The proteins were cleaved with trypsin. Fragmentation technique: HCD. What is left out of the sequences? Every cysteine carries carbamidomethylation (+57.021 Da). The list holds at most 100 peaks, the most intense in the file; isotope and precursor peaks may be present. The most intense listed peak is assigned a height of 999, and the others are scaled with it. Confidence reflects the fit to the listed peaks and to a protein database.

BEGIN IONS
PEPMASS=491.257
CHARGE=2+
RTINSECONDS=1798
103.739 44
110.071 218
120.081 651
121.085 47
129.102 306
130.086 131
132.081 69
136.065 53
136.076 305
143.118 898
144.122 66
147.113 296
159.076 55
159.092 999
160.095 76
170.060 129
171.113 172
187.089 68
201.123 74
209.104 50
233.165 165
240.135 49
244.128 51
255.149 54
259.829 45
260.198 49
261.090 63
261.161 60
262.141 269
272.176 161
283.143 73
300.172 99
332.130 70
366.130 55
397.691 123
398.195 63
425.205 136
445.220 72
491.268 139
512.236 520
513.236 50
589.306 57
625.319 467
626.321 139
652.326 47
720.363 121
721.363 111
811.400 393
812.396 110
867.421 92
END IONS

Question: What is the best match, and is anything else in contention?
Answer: GLWLSYDK, confident

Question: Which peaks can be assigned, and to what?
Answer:
y1-H2O 129.102
y1-NH3 130.086
immonium Y 136.076
a2 143.118
a2+i 144.122
y1 147.113
immonium W 159.092
immonium W+i 160.095
b2 171.113
internal LS 201.123
y2-H2O 244.128
y2 262.141
internal LW-CO 272.176
internal LW 300.172
internal SYD 366.130
y6-NH3(2+) 397.691
y6-NH3(2+)+i 398.195
y3 425.205
y4 512.236
y4+i 513.236
y5 625.319
y5+i 626.321
y6 811.400

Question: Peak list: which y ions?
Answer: y1, y2, y3, y4, y5 and y6.

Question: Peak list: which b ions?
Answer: b2.